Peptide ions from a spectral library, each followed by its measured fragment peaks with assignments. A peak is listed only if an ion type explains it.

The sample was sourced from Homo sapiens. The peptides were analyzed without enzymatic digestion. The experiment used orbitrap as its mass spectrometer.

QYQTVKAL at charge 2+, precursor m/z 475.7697
72.081,2747 = imm V;84.045,4636 = imm Q-17
84.081,6682 = imm K-17;86.097,8716 = imm L/I
101.071,7746 = a(1);132.102,7788 = y(1)
136.075,6079 = imm Y;203.139,5136 = y(2)
228.170,2478 = int VK;264.134,6481 = a(2)
274.118,3548 = b(2)-18;275.102,3202 = b(2)-17
292.130,2747 = b(2);321.200,1981 = y(6)-18^2
331.234,9999 = y(3);400.257,2380 = int TVKA
403.159,4275 = b(3)-17;430.302,2251 = y(4)
503.223,2336 = b(4)-18;504.208,1873 = b(4)-17
531.351,4657 = y(5);602.288,2600 = b(5)-18
642.381,3042 = y(6)-17;730.386,1824 = b(6)-18
801.423,8876 = b(7)-18
Probability: 0.99

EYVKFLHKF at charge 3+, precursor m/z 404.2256
84.044,2106 = imm E-18;84.081,6727 = imm K-17
86.097,4935 = imm L/I;102.055,1015 = a(1)
110.071,3401 = imm H;120.081,9999 = imm F
136.076,6279 = imm Y;166.086,1213 = y(1)
228.170,1027 = int VK;251.150,1154 = int LH
265.118,1250 = a(2);266.160,3702 = int HK
294.181,2270 = y(2);379.244,597 = int LHK
398.219,3442 = precursor-18^3;410.246,2028 = y(6)^2
431.239,4756 = y(3);526.313,2648 = y(4)-18
544.324,1329 = y(4);649.333,2973 = b(5)-18
691.392,3389 = y(5);802.461,1438 = y(6)-17
819.486,628 = y(6);918.560,1572 = y(7)
1027.569,822 = b(8)-18;1045.576,1362 = b(8)
Probability: 0.99